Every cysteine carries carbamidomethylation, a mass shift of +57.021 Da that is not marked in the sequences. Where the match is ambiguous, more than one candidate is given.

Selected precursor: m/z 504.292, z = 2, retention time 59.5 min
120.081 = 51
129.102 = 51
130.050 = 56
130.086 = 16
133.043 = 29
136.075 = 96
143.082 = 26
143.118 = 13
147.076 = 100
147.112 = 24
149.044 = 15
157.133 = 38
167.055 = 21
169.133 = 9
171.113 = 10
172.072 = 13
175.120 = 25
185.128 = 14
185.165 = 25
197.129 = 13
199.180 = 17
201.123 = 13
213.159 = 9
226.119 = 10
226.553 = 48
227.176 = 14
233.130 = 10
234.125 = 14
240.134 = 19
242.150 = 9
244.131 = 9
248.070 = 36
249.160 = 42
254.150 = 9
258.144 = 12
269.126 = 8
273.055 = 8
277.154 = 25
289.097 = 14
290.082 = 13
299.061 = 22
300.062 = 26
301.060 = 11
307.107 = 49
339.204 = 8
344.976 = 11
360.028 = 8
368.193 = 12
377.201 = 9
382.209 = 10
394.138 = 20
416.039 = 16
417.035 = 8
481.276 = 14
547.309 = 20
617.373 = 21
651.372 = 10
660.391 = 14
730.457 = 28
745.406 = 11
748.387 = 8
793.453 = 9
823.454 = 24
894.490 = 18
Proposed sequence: ALYLGLTEK, very likely
Modifications: none; Calculated monoisotopic mass: 1006.5699 Da; Explained intensity: 23%; Backbone bonds with an ion: 5 of 8; Order not fixed by the main ion series: A1-L2, G5-L6, T7-E8
Matched peaks:
120.081 = 51 [unassigned]
129.102 = 51 [y1-H2O]
130.050 = 56 [unassigned]
130.086 = 16 [y1-NH3]
133.043 = 29 [unassigned]
136.075 = 96 [immonium Y]
143.082 = 26 [unassigned]
143.118 = 13 [unassigned]
147.076 = 100 [unassigned]
147.112 = 24 [y1]
149.044 = 15 [unassigned]
157.133 = 38 [a2]
167.055 = 21 [unassigned]
169.133 = 9 [unassigned]
171.113 = 10 [unassigned]
172.072 = 13 [unassigned]
175.120 = 25 [unassigned]
185.128 = 14 [b2]
185.165 = 25 [unassigned]
197.129 = 13 [unassigned]
199.180 = 17 [unassigned]
201.123 = 13 [unassigned]
213.159 = 9 [unassigned]
226.119 = 10 [unassigned]
226.553 = 48 [unassigned]
227.176 = 14 [unassigned]
233.130 = 10 [unassigned]
234.125 = 14 [unassigned]
240.134 = 19 [unassigned]
242.150 = 9 [unassigned]
244.131 = 9 [unassigned]
248.070 = 36 [unassigned]
249.160 = 42 [unassigned]
254.150 = 9 [unassigned]
258.144 = 12 [y2-H2O]
269.126 = 8 [unassigned]
273.055 = 8 [unassigned]
277.154 = 25 [unassigned]
289.097 = 14 [unassigned]
290.082 = 13 [unassigned]
299.061 = 22 [unassigned]
300.062 = 26 [unassigned]
301.060 = 11 [unassigned]
307.107 = 49 [unassigned]
339.204 = 8 [unassigned]
344.976 = 11 [unassigned]
360.028 = 8 [unassigned]
368.193 = 12 [unassigned]
377.201 = 9 [y3]
382.209 = 10 [unassigned]
394.138 = 20 [unassigned]
416.039 = 16 [unassigned]
417.035 = 8 [unassigned]
481.276 = 14 [unassigned]
547.309 = 20 [y5]
617.373 = 21 [unassigned]
651.372 = 10 [unassigned]
660.391 = 14 [y6]
730.457 = 28 [unassigned]
745.406 = 11 [unassigned]
748.387 = 8 [unassigned]
793.453 = 9 [unassigned]
823.454 = 24 [y7]
894.490 = 18 [unassigned]

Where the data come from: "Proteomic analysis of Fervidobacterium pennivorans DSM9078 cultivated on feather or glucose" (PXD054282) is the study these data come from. The specimen is from Fervidobacterium pennivorans DSM 9078. Recorded for this sample: strain: DSM 9078; genome: CP003260. Protein cleavage by trypsin. Source instrument: Orbitrap Exploris 480.